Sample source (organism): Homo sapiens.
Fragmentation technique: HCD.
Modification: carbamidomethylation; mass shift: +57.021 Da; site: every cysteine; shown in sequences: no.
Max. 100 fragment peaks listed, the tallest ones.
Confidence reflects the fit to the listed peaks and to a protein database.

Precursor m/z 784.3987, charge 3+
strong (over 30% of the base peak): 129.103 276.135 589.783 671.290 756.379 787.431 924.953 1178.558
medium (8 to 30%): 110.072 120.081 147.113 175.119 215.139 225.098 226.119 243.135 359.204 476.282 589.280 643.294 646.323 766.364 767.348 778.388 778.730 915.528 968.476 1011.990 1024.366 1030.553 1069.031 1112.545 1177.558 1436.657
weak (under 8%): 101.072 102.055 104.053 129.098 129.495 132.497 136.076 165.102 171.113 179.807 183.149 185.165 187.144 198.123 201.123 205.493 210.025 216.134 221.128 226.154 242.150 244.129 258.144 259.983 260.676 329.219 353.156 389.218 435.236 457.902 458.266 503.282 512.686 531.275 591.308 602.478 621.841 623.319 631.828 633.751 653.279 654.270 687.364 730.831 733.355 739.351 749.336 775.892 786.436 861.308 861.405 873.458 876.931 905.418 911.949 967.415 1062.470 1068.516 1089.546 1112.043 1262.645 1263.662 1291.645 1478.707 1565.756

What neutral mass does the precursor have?
The m/z less the proton mass (1.00728), all multiplied by 3, is 2350.174 Da.

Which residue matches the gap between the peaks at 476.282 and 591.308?
gap=115.026; residue=aspartate (D); residue mass=115.027

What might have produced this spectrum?
1) KSISSPSVSSETMDKPVDLSTR - very high, 99%

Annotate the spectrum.
imm E (102.055); imm M (104.053); y1 (175.119); b2-H2O (198.123); b2 (216.134); b3 (329.219); y8^2 (458.266); y4 (476.282); b5 (503.282); y5 (591.308); y11-NH3^2 (623.319); y11^2 (631.828); b7 (687.364); precursor-H2O^3 (778.388); precursor-NH3^3 (778.730); b8 (786.436); y7 (787.431); b9 (873.458); y8 (915.528); y17^2 (924.953); y18^2 (968.476); y19^2 (1011.990); y9 (1030.553); y20^2 (1068.516); b11 (1089.546); y21^2 (1112.043); y11 (1262.645); b14 (1436.657); y13 (1478.707); y14 (1565.756)

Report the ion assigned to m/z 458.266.
That's y8^2 at m/z 458.266, in other words the last 8 residues (KPVDLSTR), charge 2+.